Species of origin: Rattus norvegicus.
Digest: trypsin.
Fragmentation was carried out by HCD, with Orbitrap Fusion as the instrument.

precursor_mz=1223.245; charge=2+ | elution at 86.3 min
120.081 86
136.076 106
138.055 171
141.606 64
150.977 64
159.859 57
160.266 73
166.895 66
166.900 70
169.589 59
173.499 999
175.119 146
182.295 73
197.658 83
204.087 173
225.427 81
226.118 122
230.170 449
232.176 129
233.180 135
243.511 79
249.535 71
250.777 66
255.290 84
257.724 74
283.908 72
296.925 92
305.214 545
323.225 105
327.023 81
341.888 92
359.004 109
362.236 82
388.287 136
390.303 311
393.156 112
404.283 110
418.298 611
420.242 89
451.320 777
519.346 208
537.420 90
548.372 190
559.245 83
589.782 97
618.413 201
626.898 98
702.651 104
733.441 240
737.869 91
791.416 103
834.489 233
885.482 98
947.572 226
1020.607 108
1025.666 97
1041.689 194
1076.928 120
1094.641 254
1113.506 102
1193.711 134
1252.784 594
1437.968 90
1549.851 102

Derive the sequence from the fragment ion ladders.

The precursor, m/z 1223.245 with charge state 2+, has neutral mass 2444.475 Da.

Take water plus a proton (19.018) as the start and read the y series from the C-terminus:
y1 451.320: +432.302 = K(+304.21)
y ion 1041.689: +590.369 = a gap (residues unknown)
y ion 1252.784: +211.095 = perhaps N + P (order unknown)
From the last y ion to the intact peptide (MH+): 1192.70 = a gap (residues unknown)

b fragments, read from the N-terminus, starting with one proton (1.007):
b1 418.298: +417.291 = L/I with the terminal +304.21
b2 519.346: +101.048 = T
b3 618.413: +99.067 = V
b4 733.441: +115.028 = D
b5 834.489: +101.048 = T
b6 947.572: +113.083 = L/I
b7 1094.641: +147.069 = F
b8 1193.711: +99.070 = V

That gives [TMTpro]-LTVDTLFV[211.095][590.369]K[TMTpro]; these steps do not settle the rest. Any L could be I.

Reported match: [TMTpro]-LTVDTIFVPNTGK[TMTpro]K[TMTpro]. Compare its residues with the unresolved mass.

211.095 Da is PN, whose residues add up to 211.096.
590.369 Da is TGK[TMTpro], whose residues add up to 590.371.
The whole peptide comes to 2444.482 Da, against 2444.475 measured.

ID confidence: high, 99%
Labelled peaks:
451.320 y1 +K[TMTpro]
1041.689 y4 +TGK[TMTpro]
1252.784 y6 +PN
418.298 b1 +[TMTpro]-L
519.346 b2 +T
618.413 b3 +V
733.441 b4 +D
834.489 b5 +T
947.572 b6 +I
1094.641 b7 +F
1193.711 b8 +V
390.303 a1
120.081 imm(F)
305.214 intact tag